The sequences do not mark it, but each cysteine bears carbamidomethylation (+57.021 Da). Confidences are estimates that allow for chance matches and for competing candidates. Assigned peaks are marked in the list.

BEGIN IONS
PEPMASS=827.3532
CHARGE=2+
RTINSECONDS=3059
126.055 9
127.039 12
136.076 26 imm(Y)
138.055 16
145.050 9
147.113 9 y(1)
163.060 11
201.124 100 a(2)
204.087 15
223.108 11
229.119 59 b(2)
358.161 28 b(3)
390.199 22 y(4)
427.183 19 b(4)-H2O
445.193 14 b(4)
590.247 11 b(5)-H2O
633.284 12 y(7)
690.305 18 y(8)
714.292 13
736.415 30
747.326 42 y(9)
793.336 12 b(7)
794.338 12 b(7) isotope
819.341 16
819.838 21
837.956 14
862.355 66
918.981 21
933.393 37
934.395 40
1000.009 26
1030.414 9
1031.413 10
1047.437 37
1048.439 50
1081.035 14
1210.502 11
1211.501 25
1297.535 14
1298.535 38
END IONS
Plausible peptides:
#1 DLESYNANGGGGEGGEK [near certain]
PTMs: none
Elemental formula: C66H100N20O30
Precursor mass error: +0.3 ppm
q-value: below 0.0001
From protein: Mobility group protein 1B (100101161, Q1HQ86)
Position in protein: 66-82
Organism: Bombyx mori

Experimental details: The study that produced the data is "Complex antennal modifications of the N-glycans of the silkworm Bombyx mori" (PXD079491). Sample: Bombyx mori. Cleaved with trypsin. Mass spectrometer: Q Exactive HF. Fragmentation method: HCD.